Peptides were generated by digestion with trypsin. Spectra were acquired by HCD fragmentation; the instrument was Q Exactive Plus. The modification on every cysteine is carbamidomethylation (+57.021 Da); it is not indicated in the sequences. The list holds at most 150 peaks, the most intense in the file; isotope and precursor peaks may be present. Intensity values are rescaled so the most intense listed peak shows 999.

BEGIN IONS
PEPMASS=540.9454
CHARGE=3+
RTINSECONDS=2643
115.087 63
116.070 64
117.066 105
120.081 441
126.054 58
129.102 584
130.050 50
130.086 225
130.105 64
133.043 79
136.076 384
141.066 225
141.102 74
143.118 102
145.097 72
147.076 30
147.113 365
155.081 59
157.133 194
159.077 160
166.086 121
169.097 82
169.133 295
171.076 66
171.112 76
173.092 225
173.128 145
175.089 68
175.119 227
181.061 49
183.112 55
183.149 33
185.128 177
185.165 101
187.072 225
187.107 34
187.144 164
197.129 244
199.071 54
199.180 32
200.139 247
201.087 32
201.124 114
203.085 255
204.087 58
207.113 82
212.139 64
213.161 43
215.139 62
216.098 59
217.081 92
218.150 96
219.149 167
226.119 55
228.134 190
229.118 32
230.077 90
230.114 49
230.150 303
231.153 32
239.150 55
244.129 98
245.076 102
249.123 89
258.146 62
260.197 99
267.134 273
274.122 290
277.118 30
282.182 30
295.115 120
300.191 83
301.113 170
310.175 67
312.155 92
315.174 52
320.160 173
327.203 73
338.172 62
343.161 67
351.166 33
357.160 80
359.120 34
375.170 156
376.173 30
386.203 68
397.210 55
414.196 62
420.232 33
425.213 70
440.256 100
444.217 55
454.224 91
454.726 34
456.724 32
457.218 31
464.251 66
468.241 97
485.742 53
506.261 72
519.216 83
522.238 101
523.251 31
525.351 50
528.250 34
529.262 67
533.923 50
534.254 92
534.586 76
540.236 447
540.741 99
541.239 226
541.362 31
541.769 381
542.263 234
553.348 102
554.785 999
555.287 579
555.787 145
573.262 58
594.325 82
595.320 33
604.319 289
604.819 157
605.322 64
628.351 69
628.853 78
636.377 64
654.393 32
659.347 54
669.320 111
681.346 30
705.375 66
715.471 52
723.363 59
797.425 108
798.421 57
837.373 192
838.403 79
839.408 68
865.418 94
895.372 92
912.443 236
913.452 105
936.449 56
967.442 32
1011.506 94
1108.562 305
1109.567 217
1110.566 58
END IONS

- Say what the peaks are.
  554.785 y9^2 | 555.287 y9^2 13C | 136.076 imm(Y) | 1108.562 y9 | 604.319 y10^2 | 912.443 y7 | 175.119 y1 | 187.072 b2 | 1109.567 y9 13C | 301.113 b3 | 159.077 a2 | 604.819 y10^2 13C | 555.787 y9^2 13C2 | 669.320 y5 | 797.425 y6 | 913.452 y7 13C | 468.241 b9-17^2 | 1011.506 y8 | 312.155 int. PVD | 327.203 int. NLV | 506.261 y8^2 | 386.203 a4 | 343.161 int. DNL | 605.322 y10^2 13C2 | 414.196 b4 | 1110.566 y9 13C2 | 798.421 y6 13C | 595.320 y10-18^2 | 456.724 y7^2 | 523.251 y4-17

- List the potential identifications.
  #1 ADNLVPVDKETTYR (prob. 0.99)

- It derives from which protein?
  inositol-3-phosphate synthase (GL50803_0017579, A8B4M5, Giardia intestinalis), residues 191 to 204.

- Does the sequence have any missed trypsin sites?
  1, C-terminal to K9.